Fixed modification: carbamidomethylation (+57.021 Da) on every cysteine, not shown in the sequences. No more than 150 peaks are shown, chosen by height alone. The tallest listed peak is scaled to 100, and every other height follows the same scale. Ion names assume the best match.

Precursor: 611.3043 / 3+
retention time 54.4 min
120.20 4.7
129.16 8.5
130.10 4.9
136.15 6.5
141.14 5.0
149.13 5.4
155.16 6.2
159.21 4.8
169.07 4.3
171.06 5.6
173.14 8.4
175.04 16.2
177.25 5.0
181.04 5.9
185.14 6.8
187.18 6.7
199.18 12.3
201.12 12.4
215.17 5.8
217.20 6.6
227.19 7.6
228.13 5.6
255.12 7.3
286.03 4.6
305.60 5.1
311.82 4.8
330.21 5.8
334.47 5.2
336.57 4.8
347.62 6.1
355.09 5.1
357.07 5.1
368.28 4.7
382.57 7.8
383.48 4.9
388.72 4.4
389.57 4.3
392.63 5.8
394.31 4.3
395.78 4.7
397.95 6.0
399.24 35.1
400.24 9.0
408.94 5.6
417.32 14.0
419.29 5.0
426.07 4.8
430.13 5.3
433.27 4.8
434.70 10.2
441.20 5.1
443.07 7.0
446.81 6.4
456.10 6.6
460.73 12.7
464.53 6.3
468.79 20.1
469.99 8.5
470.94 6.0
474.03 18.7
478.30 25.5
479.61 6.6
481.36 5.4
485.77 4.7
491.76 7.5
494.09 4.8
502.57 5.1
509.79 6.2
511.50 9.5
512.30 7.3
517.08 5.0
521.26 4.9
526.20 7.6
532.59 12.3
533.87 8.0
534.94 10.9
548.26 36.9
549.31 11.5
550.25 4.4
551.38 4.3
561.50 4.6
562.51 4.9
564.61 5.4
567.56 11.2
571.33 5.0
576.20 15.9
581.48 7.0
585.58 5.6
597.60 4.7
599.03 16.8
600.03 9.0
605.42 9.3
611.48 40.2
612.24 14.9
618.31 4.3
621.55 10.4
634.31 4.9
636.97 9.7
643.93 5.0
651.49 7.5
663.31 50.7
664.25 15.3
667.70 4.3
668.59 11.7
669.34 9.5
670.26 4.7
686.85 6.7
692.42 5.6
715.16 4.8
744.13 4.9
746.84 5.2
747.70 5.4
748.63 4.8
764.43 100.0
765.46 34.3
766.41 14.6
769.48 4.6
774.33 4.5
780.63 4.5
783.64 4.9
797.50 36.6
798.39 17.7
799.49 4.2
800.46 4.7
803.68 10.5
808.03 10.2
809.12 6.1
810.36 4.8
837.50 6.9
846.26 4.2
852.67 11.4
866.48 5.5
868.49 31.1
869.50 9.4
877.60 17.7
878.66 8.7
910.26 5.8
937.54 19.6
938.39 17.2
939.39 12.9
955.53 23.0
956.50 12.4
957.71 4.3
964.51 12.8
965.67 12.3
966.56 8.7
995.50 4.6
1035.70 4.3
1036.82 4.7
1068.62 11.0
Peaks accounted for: 129.16 is b2 | 175.04 is y1 | 215.17 is a3 | 399.24 is b4 or b8 2+ | 417.32 is y3 | 434.70 is b9 2+ | 478.30 is b10 2+ or b5-H2O | 534.94 is b11 2+ | 548.26 is y4 | 549.31 is y4 iso1 | 605.42 is precursor-H2O 3+ | 663.31 is y5 | 664.25 is y5 iso1 | 764.43 is y6 | 765.46 is y6 iso1 | 797.50 is b8 | 798.39 is b8 iso1 | 852.67 is y15 2+ | 868.49 is b9 | 869.50 is b9 iso1 | 877.60 is y7 | 878.66 is y7 iso1 | 937.54 is b10-H2O | 955.53 is b10 | 956.50 is b10 iso1 | 964.51 is y8 | 1068.62 is b11
Match: GANRPTAEASLTDMLER (confident)
Modifications: none | Elemental formula: C74H126N24O28S | Theoretical neutral mass: 1830.8894 Da | Precursor mass error: +0.9 ppm | Share of listed intensity explained: 40% | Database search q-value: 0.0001 | Protein match: Uncharacterized protein (BK022_15125, A0A1S1P3Z5) | Protein positions: 29-45 | Precursor neutral mass: 1830.891 Da | Order not fixed by the main ion series: G1-A2, N3-E8, L15-E16

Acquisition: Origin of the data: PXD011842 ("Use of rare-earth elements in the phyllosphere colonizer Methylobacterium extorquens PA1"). The sample material stems from Methylorubrum extorquens PA1. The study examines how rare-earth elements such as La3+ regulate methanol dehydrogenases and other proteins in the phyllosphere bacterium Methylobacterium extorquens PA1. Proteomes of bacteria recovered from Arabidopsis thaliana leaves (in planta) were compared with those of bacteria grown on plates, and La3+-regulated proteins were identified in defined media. Sample conditions: strain: PA1; material: bacterial cells. Peptides were generated by digestion with trypsin. The instrument was Orbitrap Fusion, and the fragmentation method was HCD. Fragments were measured at unit resolution, so match them within 0.5 m/z.